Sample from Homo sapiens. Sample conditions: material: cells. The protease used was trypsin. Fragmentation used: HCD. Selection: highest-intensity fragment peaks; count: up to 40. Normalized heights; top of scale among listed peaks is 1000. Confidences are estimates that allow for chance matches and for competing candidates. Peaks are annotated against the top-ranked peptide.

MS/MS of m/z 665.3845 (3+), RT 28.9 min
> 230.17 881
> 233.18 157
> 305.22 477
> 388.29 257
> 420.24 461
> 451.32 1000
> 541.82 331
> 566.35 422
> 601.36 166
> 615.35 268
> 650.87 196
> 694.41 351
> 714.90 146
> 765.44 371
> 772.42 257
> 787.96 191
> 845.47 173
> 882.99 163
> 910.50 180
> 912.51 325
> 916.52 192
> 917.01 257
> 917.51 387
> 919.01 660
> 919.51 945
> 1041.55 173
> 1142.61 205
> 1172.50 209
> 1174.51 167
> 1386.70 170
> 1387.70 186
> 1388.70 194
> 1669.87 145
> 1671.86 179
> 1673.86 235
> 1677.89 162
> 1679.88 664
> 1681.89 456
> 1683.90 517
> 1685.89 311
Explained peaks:
| m/z | ion |
|---|---|
| 451.32 | y1 +K[TMTpro] |
| 566.35 | y2 +D |
| 694.41 | y3 +Q |
| 765.44 | y4 +A |
| 912.51 | y5 +F |
| 1041.55 | y6 +E |
| 1142.61 | y7 +T |
| 787.96 | y8(2+) +K[TMTpro] |
| 420.24 | b1 +[TMTpro]-D |
| 541.82 | b4(2+) +K[TMTpro]TE |
| 615.35 | b5(2+) +F |
| 650.87 | b6(2+) +A |
| 714.90 | b7(2+) +Q |
| 772.42 | b8(2+) +D |
| 305.22 | cleaved tag |
Match: [TMTpro]-DK[TMTpro]TEFAQDK[TMTpro] (prob. 99%)
Calculated mass: 1993.1302 Da | Share of listed intensity explained: 39% | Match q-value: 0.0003 | Source protein: tRNA (adenine(58)-N(1))-methyltransferase non-catalytic subunit TRM6 (TRMT6, Q9UJA5) | Position in protein: 137-145 | Species: Homo sapiens | Precursor neutral mass: 1993.132 Da